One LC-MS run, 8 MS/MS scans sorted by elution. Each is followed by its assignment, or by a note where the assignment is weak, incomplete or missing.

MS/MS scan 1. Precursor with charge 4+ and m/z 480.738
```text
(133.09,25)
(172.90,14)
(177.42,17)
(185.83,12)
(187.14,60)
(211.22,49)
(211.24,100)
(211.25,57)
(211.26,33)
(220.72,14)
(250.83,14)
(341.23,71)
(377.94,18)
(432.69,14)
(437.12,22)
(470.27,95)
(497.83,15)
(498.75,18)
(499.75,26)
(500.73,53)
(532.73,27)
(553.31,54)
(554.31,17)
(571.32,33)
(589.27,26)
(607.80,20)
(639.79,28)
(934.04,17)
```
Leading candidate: RALETATIEAHTNM(+15.99)M(+15.99)AK
Conf.: 90%
Other possibilities: n/a
Explained intensity: 44%; Taxon: Cupriavidus necator
Identified fragments:
```text
(133.09,25) (unassigned)
(172.90,14) (unassigned)
(177.42,17) (unassigned)
(185.83,12) (unassigned)
(187.14,60) (unassigned)
(211.22,49) (unassigned)
(211.24,100) (unassigned)
(211.25,57) (unassigned)
(211.26,33) (unassigned)
(220.72,14) (unassigned)
(250.83,14) (unassigned)
(341.23,71) (b3)
(377.94,18) (unassigned)
(432.69,14) (y7++)
(437.12,22) (unassigned)
(470.27,95) (b4)
(497.83,15) (unassigned)
(498.75,18) (unassigned)
(499.75,26) (unassigned)
(500.73,53) (y9-CH4SO++)
(532.73,27) (y9++)
(553.31,54) (b5-H2O)
(554.31,17) (unassigned)
(571.32,33) (b5)
(589.27,26) (y10++)
(607.80,20) (y11-CH4SO++)
(639.79,28) (y11++)
(934.04,17) (unassigned)
```

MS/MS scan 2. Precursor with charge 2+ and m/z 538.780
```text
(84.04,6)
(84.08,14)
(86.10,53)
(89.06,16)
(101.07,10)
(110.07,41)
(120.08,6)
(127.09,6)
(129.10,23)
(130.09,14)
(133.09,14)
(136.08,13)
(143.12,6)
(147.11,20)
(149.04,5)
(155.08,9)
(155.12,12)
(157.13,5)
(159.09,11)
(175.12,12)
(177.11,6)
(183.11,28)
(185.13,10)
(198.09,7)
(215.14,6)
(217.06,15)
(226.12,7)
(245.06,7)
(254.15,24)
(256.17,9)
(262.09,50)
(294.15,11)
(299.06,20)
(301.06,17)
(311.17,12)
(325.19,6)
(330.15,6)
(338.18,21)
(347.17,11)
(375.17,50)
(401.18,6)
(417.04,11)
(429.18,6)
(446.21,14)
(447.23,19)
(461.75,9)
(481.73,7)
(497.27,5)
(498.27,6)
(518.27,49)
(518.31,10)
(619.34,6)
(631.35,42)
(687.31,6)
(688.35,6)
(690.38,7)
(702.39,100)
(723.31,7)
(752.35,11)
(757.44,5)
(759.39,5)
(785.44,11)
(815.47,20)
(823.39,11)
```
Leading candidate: M(+15.99)NIAIAGASGR
Conf.: 99%
Other possibilities: n/a
Explained intensity: 48%; Taxon: Cupriavidus necator
Identified fragments:
```text
(84.04,6) (unassigned)
(84.08,14) (unassigned)
(86.10,53) (immonium L/I)
(89.06,16) (unassigned)
(101.07,10) (unassigned)
(110.07,41) (unassigned)
(120.08,6) (unassigned)
(127.09,6) (unassigned)
(129.10,23) (unassigned)
(130.09,14) (unassigned)
(133.09,14) (unassigned)
(136.08,13) (unassigned)
(143.12,6) (unassigned)
(147.11,20) (unassigned)
(149.04,5) (unassigned)
(155.08,9) (unassigned)
(155.12,12) (unassigned)
(157.13,5) (internal-IA-CO)
(159.09,11) (unassigned)
(175.12,12) (y1)
(177.11,6) (unassigned)
(183.11,28) (unassigned)
(185.13,10) (internal-IA)
(198.09,7) (b2-CH4SO)
(215.14,6) (unassigned)
(217.06,15) (unassigned)
(226.12,7) (unassigned)
(245.06,7) (b2-NH3)
(254.15,24) (unassigned)
(256.17,9) (internal-AIA)
(262.09,50) (b2)
(294.15,11) (unassigned)
(299.06,20) (unassigned)
(301.06,17) (unassigned)
(311.17,12) (b3-CH4SO)
(325.19,6) (unassigned)
(330.15,6) (unassigned)
(338.18,21) (unassigned)
(347.17,11) (a3)
(375.17,50) (b3)
(401.18,6) (unassigned)
(417.04,11) (unassigned)
(429.18,6) (b4-NH3)
(446.21,14) (b4)
(447.23,19) (y5)
(461.75,9) (unassigned)
(481.73,7) (unassigned)
(497.27,5) (unassigned)
(498.27,6) (unassigned)
(518.27,49) (y6)
(518.31,10) (unassigned)
(619.34,6) (unassigned)
(631.35,42) (y7)
(687.31,6) (unassigned)
(688.35,6) (unassigned)
(690.38,7) (unassigned)
(702.39,100) (y8)
(723.31,7) (unassigned)
(752.35,11) (unassigned)
(757.44,5) (unassigned)
(759.39,5) (unassigned)
(785.44,11) (unassigned)
(815.47,20) (y9)
(823.39,11) (unassigned)
```

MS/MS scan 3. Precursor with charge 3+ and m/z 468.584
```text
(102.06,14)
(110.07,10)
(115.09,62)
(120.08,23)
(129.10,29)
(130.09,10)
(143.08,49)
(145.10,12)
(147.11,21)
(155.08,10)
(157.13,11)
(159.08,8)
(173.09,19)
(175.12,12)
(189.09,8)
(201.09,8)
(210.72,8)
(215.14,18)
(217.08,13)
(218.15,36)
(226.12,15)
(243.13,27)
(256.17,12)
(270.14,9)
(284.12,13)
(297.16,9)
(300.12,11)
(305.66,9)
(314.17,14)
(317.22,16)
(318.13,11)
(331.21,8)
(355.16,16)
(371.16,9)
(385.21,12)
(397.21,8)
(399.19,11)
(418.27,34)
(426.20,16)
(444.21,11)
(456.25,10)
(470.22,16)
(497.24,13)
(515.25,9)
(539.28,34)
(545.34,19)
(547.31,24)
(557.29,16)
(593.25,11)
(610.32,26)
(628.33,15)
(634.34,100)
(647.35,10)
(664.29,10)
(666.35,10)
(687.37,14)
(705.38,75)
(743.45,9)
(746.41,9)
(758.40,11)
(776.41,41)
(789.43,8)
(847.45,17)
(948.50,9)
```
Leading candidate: AAIEATAAASETVAK
Conf.: 99%
Other possibilities: n/a
Explained intensity: 72%; Taxon: Cupriavidus necator
Identified fragments:
```text
(102.06,14) (immonium E)
(110.07,10) (unassigned)
(115.09,62) (a2)
(120.08,23) (unassigned)
(129.10,29) (y1-H2O)
(130.09,10) (y1-NH3)
(143.08,49) (b2)
(145.10,12) (internal-AT-CO)
(147.11,21) (y1)
(155.08,10) (internal-AT-H2O)
(157.13,11) (unassigned)
(159.08,8) (internal-AS)
(173.09,19) (internal-AT)
(175.12,12) (unassigned)
(189.09,8) (internal-SE-CO)
(201.09,8) (internal-EA)
(210.72,8) (unassigned)
(215.14,18) (internal-IE-CO)
(217.08,13) (internal-SE)
(218.15,36) (y2)
(226.12,15) (unassigned)
(243.13,27) (internal-IE)
(256.17,12) (b3)
(270.14,9) (unassigned)
(284.12,13) (unassigned)
(297.16,9) (unassigned)
(300.12,11) (internal-SET-H2O)
(305.66,9) (unassigned)
(314.17,14) (internal-AIE)
(317.22,16) (y3)
(318.13,11) (internal-SET)
(331.21,8) (unassigned)
(355.16,16) (unassigned)
(371.16,9) (unassigned)
(385.21,12) (b4)
(397.21,8) (unassigned)
(399.19,11) (unassigned)
(418.27,34) (y4)
(426.20,16) (unassigned)
(444.21,11) (unassigned)
(456.25,10) (b5)
(470.22,16) (unassigned)
(497.24,13) (unassigned)
(515.25,9) (unassigned)
(539.28,34) (b6-H2O)
(545.34,19) (unassigned)
(547.31,24) (y5)
(557.29,16) (b6)
(593.25,11) (unassigned)
(610.32,26) (b7-H2O)
(628.33,15) (b7)
(634.34,100) (y6)
(647.35,10) (unassigned)
(664.29,10) (unassigned)
(666.35,10) (unassigned)
(687.37,14) (y7-H2O)
(705.38,75) (y7)
(743.45,9) (unassigned)
(746.41,9) (unassigned)
(758.40,11) (y8-H2O)
(776.41,41) (y8)
(789.43,8) (unassigned)
(847.45,17) (y9)
(948.50,9) (y10)
```

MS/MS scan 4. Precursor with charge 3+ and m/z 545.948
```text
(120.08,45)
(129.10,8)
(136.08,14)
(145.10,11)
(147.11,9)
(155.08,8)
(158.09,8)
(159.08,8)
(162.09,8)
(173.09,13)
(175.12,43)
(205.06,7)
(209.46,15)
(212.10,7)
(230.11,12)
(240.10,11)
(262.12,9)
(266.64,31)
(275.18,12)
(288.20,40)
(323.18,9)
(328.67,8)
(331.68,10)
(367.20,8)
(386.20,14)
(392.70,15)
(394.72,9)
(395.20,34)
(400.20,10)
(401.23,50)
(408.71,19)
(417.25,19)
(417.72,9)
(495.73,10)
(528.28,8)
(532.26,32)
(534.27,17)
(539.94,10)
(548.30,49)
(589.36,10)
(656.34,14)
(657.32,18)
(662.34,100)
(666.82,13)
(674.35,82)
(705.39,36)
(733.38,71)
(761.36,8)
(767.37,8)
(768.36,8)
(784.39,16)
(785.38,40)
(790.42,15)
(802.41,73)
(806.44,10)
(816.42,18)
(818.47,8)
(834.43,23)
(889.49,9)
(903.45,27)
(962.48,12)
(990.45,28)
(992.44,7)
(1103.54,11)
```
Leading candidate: RMLFNATQQEELR
Conf.: 99%
Other possibilities: n/a
Explained intensity: 70%; Taxon: Cupriavidus necator
Identified fragments:
```text
(120.08,45) (immonium F)
(129.10,8) (unassigned)
(136.08,14) (unassigned)
(145.10,11) (internal-AT-CO)
(147.11,9) (unassigned)
(155.08,8) (internal-AT-H2O)
(158.09,8) (y1-NH3)
(159.08,8) (unassigned)
(162.09,8) (unassigned)
(173.09,13) (internal-AT)
(175.12,43) (y1)
(205.06,7) (unassigned)
(209.46,15) (unassigned)
(212.10,7) (internal-TQ-H2O)
(230.11,12) (internal-TQ)
(240.10,11) (unassigned)
(262.12,9) (internal-FN)
(266.64,31) (unassigned)
(275.18,12) (unassigned)
(288.20,40) (y2)
(323.18,9) (unassigned)
(328.67,8) (y5-H2O++)
(331.68,10) (b5++)
(367.20,8) (b6++)
(386.20,14) (unassigned)
(392.70,15) (y6-H2O++)
(394.72,9) (unassigned)
(395.20,34) (unassigned)
(400.20,10) (unassigned)
(401.23,50) (b3)
(408.71,19) (b7-H2O++)
(417.25,19) (y3)
(417.72,9) (b7++)
(495.73,10) (unassigned)
(528.28,8) (y4-H2O)
(532.26,32) (unassigned)
(534.27,17) (unassigned)
(539.94,10) (p-H2O+++)
(548.30,49) (b4)
(589.36,10) (unassigned)
(656.34,14) (y5-H2O)
(657.32,18) (y5-NH3)
(662.34,100) (b5)
(666.82,13) (unassigned)
(674.35,82) (y5)
(705.39,36) (a6)
(733.38,71) (b6)
(761.36,8) (unassigned)
(767.37,8) (unassigned)
(768.36,8) (unassigned)
(784.39,16) (y6-H2O)
(785.38,40) (y6-NH3)
(790.42,15) (unassigned)
(802.41,73) (y6)
(806.44,10) (a7)
(816.42,18) (b7-H2O)
(818.47,8) (unassigned)
(834.43,23) (b7)
(889.49,9) (unassigned)
(903.45,27) (y7)
(962.48,12) (unassigned)
(990.45,28) (unassigned)
(992.44,7) (unassigned)
(1103.54,11) (unassigned)
```

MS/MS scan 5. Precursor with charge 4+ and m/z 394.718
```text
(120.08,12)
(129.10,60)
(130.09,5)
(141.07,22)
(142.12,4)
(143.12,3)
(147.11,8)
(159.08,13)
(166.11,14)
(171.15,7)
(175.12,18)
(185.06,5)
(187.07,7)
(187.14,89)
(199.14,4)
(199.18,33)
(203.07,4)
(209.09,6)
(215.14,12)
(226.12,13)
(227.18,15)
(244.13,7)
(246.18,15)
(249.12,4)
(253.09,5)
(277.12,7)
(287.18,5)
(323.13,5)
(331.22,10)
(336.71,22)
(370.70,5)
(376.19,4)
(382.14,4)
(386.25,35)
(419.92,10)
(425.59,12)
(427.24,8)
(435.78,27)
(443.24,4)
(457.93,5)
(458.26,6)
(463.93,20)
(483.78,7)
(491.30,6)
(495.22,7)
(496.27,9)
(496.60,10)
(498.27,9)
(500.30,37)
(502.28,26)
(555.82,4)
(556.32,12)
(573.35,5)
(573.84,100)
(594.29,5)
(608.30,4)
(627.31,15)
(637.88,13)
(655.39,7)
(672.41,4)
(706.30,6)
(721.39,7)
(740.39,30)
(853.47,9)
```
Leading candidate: ADDKFEVVVLERR
Conf.: 99%
Other possibilities: n/a
Explained intensity: 50%; Taxon: Cupriavidus necator
Identified fragments:
```text
(120.08,12) (immonium F)
(129.10,60) (unassigned)
(130.09,5) (unassigned)
(141.07,22) (unassigned)
(142.12,4) (unassigned)
(143.12,3) (unassigned)
(147.11,8) (unassigned)
(159.08,13) (a2)
(166.11,14) (y2++)
(171.15,7) (internal-VV-CO)
(175.12,18) (y1)
(185.06,5) (unassigned)
(187.07,7) (b2)
(187.14,89) (unassigned)
(199.14,4) (internal-VV)
(199.18,33) (unassigned)
(203.07,4) (unassigned)
(209.09,6) (unassigned)
(215.14,12) (unassigned)
(226.12,13) (unassigned)
(227.18,15) (unassigned)
(244.13,7) (internal-DK)
(246.18,15) (unassigned)
(249.12,4) (internal-FE-CO)
(253.09,5) (unassigned)
(277.12,7) (internal-FE)
(287.18,5) (y4++)
(323.13,5) (unassigned)
(331.22,10) (y2)
(336.71,22) (y5++)
(370.70,5) (unassigned)
(376.19,4) (internal-FEV)
(382.14,4) (unassigned)
(386.25,35) (y6++)
(419.92,10) (unassigned)
(425.59,12) (y10+++)
(427.24,8) (unassigned)
(435.78,27) (y7++)
(443.24,4) (y3-NH3)
(457.93,5) (unassigned)
(458.26,6) (unassigned)
(463.93,20) (y11+++)
(483.78,7) (unassigned)
(491.30,6) (y8-H2O++)
(495.22,7) (unassigned)
(496.27,9) (unassigned)
(496.60,10) (unassigned)
(498.27,9) (unassigned)
(500.30,37) (y8++)
(502.28,26) (y12+++)
(555.82,4) (unassigned)
(556.32,12) (y4-NH3)
(573.35,5) (y4)
(573.84,100) (y9++)
(594.29,5) (unassigned)
(608.30,4) (unassigned)
(627.31,15) (unassigned)
(637.88,13) (y10++)
(655.39,7) (y5-NH3)
(672.41,4) (y5)
(706.30,6) (b6)
(721.39,7) (unassigned)
(740.39,30) (unassigned)
(853.47,9) (unassigned)
```

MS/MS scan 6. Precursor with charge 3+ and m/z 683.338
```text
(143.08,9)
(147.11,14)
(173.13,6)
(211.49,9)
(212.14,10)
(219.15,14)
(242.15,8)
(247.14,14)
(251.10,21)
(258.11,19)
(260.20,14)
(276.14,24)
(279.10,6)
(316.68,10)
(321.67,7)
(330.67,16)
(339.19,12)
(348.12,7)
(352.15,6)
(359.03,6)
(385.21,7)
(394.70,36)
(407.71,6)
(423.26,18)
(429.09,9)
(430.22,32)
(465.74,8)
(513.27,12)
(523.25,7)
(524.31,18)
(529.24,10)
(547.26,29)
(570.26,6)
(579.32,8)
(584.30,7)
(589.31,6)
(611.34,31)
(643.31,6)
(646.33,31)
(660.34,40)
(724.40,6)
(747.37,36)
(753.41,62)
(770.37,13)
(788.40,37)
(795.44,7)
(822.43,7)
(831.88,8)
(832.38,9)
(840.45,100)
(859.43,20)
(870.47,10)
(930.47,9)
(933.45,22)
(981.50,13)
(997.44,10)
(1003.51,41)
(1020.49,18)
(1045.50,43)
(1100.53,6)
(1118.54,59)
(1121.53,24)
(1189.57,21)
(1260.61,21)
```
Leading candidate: KM(+15.99)PSSLQAADYSAASTYLK
Conf.: 99%
Other possibilities: n/a
Explained intensity: 75%; Taxon: Cupriavidus necator
Identified fragments:
```text
(143.08,9) (internal-AA)
(147.11,14) (y1)
(173.13,6) (unassigned)
(211.49,9) (unassigned)
(212.14,10) (b2-CH4SO)
(219.15,14) (unassigned)
(242.15,8) (internal-LQ)
(247.14,14) (unassigned)
(251.10,21) (internal-YS)
(258.11,19) (internal-AAD)
(260.20,14) (y2)
(276.14,24) (b2)
(279.10,6) (internal-DY)
(316.68,10) (unassigned)
(321.67,7) (b6-H2O++)
(330.67,16) (b6++)
(339.19,12) (unassigned)
(348.12,7) (unassigned)
(352.15,6) (internal-STY)
(359.03,6) (unassigned)
(385.21,7) (internal-PSSL)
(394.70,36) (b7++)
(407.71,6) (unassigned)
(423.26,18) (y3)
(429.09,9) (unassigned)
(430.22,32) (b8++)
(465.74,8) (b9++)
(513.27,12) (internal-PSSLQ)
(523.25,7) (b10++)
(524.31,18) (y4)
(529.24,10) (b5-H2O)
(547.26,29) (b5)
(570.26,6) (unassigned)
(579.32,8) (unassigned)
(584.30,7) (internal-PSSLQA)
(589.31,6) (unassigned)
(611.34,31) (y5)
(643.31,6) (b6-NH3)
(646.33,31) (unassigned)
(660.34,40) (b6)
(724.40,6) (b7-CH4SO)
(747.37,36) (unassigned)
(753.41,62) (y7)
(770.37,13) (unassigned)
(788.40,37) (b7)
(795.44,7) (b8-CH4SO)
(822.43,7) (y8-H2O)
(831.88,8) (unassigned)
(832.38,9) (unassigned)
(840.45,100) (y8)
(859.43,20) (b8)
(870.47,10) (unassigned)
(930.47,9) (b9)
(933.45,22) (unassigned)
(981.50,13) (b10-CH4SO)
(997.44,10) (unassigned)
(1003.51,41) (y9)
(1020.49,18) (unassigned)
(1045.50,43) (b10)
(1100.53,6) (y10-H2O)
(1118.54,59) (y10)
(1121.53,24) (unassigned)
(1189.57,21) (y11)
(1260.61,21) (y12)
```

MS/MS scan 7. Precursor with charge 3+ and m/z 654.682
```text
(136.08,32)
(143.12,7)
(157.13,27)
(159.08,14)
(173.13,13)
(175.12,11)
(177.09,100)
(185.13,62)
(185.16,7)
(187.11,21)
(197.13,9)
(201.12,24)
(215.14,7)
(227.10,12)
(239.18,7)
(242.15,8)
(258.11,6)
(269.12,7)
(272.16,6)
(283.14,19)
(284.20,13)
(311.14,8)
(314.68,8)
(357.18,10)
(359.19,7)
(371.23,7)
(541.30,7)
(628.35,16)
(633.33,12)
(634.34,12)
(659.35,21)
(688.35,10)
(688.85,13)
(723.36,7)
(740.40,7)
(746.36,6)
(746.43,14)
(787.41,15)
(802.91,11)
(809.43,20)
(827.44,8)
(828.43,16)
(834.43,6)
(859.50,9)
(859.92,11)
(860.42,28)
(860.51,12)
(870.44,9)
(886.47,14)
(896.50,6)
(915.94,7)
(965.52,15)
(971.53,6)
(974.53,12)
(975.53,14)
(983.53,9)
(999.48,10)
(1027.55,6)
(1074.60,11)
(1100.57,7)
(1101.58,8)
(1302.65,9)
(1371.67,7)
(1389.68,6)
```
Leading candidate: IAVSSTMGVGVRVEQASLSA
Conf.: 60%
Other possibilities: n/a
Identified fragments:
```text
(136.08,32) (unassigned)
(143.12,7) (unassigned)
(157.13,27) (a2)
(159.08,14) (y2-H2O)
(173.13,13) (unassigned)
(175.12,11) (unassigned)
(177.09,100) (y2)
(185.13,62) (b2)
(185.16,7) (unassigned)
(187.11,21) (unassigned)
(197.13,9) (unassigned)
(201.12,24) (unassigned)
(215.14,7) (unassigned)
(227.10,12) (unassigned)
(239.18,7) (unassigned)
(242.15,8) (unassigned)
(258.11,6) (unassigned)
(269.12,7) (unassigned)
(272.16,6) (y3-H2O)
(283.14,19) (unassigned)
(284.20,13) (b3)
(311.14,8) (unassigned)
(314.68,8) (unassigned)
(357.18,10) (internal-VEQ)
(359.19,7) (y4-H2O)
(371.23,7) (b4)
(541.30,7) (b6-H2O)
(628.35,16) (unassigned)
(633.33,12) (unassigned)
(634.34,12) (unassigned)
(659.35,21) (unassigned)
(688.35,10) (unassigned)
(688.85,13) (unassigned)
(723.36,7) (unassigned)
(740.40,7) (unassigned)
(746.36,6) (unassigned)
(746.43,14) (unassigned)
(787.41,15) (y16-H2O++)
(802.91,11) (unassigned)
(809.43,20) (unassigned)
(827.44,8) (unassigned)
(828.43,16) (b9-H2O)
(834.43,6) (unassigned)
(859.50,9) (unassigned)
(859.92,11) (unassigned)
(860.42,28) (unassigned)
(860.51,12) (unassigned)
(870.44,9) (unassigned)
(886.47,14) (unassigned)
(896.50,6) (unassigned)
(915.94,7) (unassigned)
(965.52,15) (unassigned)
(971.53,6) (unassigned)
(974.53,12) (unassigned)
(975.53,14) (unassigned)
(983.53,9) (unassigned)
(999.48,10) (unassigned)
(1027.55,6) (unassigned)
(1074.60,11) (unassigned)
(1100.57,7) (unassigned)
(1101.58,8) (unassigned)
(1302.65,9) (unassigned)
(1371.67,7) (unassigned)
(1389.68,6) (unassigned)
```

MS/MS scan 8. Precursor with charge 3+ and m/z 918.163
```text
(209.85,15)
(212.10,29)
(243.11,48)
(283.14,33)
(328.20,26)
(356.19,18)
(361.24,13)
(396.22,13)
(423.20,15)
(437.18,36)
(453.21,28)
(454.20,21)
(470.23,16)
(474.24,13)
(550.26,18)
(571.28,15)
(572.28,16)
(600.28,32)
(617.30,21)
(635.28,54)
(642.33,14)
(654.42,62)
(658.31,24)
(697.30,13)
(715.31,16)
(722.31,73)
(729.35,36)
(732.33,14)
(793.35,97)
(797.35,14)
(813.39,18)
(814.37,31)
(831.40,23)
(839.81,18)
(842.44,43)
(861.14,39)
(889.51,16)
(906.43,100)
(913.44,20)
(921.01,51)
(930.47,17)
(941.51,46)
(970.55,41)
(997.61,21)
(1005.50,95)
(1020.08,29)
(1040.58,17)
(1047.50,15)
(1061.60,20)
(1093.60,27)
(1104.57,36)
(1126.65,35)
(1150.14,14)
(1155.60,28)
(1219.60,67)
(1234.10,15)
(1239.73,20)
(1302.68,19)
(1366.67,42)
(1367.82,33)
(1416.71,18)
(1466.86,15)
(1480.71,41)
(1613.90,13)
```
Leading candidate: GNPNALM(+15.99)VVGAVM(+15.99)VGAIETNKPPVTLK
Conf.: 90%
Other possibilities: n/a
Explained intensity: 29%; Taxon: Cupriavidus necator
Identified fragments:
```text
(209.85,15) (unassigned)
(212.10,29) (unassigned)
(243.11,48) (unassigned)
(283.14,33) (internal-PNA)
(328.20,26) (unassigned)
(356.19,18) (unassigned)
(361.24,13) (y3)
(396.22,13) (internal-PNAL)
(423.20,15) (unassigned)
(437.18,36) (b5-NH3)
(453.21,28) (unassigned)
(454.20,21) (b5)
(470.23,16) (unassigned)
(474.24,13) (unassigned)
(550.26,18) (b6-NH3)
(571.28,15) (unassigned)
(572.28,16) (unassigned)
(600.28,32) (unassigned)
(617.30,21) (unassigned)
(635.28,54) (unassigned)
(642.33,14) (internal-PNALM(+15.99)V)
(654.42,62) (y6)
(658.31,24) (unassigned)
(697.30,13) (b7-NH3)
(715.31,16) (unassigned)
(722.31,73) (unassigned)
(729.35,36) (unassigned)
(732.33,14) (unassigned)
(793.35,97) (unassigned)
(797.35,14) (unassigned)
(813.39,18) (b8)
(814.37,31) (unassigned)
(831.40,23) (unassigned)
(839.81,18) (unassigned)
(842.44,43) (unassigned)
(861.14,39) (y25+++)
(889.51,16) (unassigned)
(906.43,100) (unassigned)
(913.44,20) (unassigned)
(921.01,51) (y18++)
(930.47,17) (unassigned)
(941.51,46) (unassigned)
(970.55,41) (y19++)
(997.61,21) (y9)
(1005.50,95) (unassigned)
(1020.08,29) (y20++)
(1040.58,17) (unassigned)
(1047.50,15) (unassigned)
(1061.60,20) (y21-CH4SO++)
(1093.60,27) (y21++)
(1104.57,36) (unassigned)
(1126.65,35) (y10)
(1150.14,14) (y22++)
(1155.60,28) (unassigned)
(1219.60,67) (unassigned)
(1234.10,15) (unassigned)
(1239.73,20) (y11)
(1302.68,19) (unassigned)
(1366.67,42) (unassigned)
(1367.82,33) (unassigned)
(1416.71,18) (unassigned)
(1466.86,15) (y14)
(1480.71,41) (unassigned)
(1613.90,13) (y15)
```
Likely also present: AGNLNFDVVIASPDTM(+15.99)R, charge 2, m/z 918.45; its peaks: 243.11 b3 | 356.19 b4 | 423.20 y3 | 470.23 b5 | 617.30 b6 | 635.28 y5 | 722.31 y6 | 732.33 b7 | 793.35 y7 | 831.40 b8 | 906.43 y8 | 930.47 b9 | 1005.50 y9 | 1104.57 y10 | 1219.60 y11 | 1366.67 y12 | 1480.71 y13

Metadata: Organism(s): Cupriavidus necator H16. The study asks how the chemolithoautotroph Cupriavidus necator H16 allocates its proteome across growth conditions. Cells were grown in chemostats limited by fructose, formate, succinate or ammonium, with the dilution (growth) rate raised stepwise from 0.05 to 0.25 per hour. Steady-state proteomes were quantified label-free and used to constrain a resource balance analysis model. Bead-beating lysis in urea/TEAB, DTT reduction, chloroacetamide alkylation, Lys-C and trypsin digestion, SPE cleanup; nanoLC C18 (50 cm) 90 min gradient on Q Exactive HF, data-dependent top-8 acquisition, label-free. The sample: strain: H16 (DSM 428); genome: GCA_000009285.2; material: whole cells; setting: chemostat steady state; medium: minimal medium, ammonium limitation (fructose carbon source); dilution rate: 0.20 per hour. The digesting enzyme was trypsin. The measurements used Q Exactive HF as the mass spectrometer and HCD for fragmentation.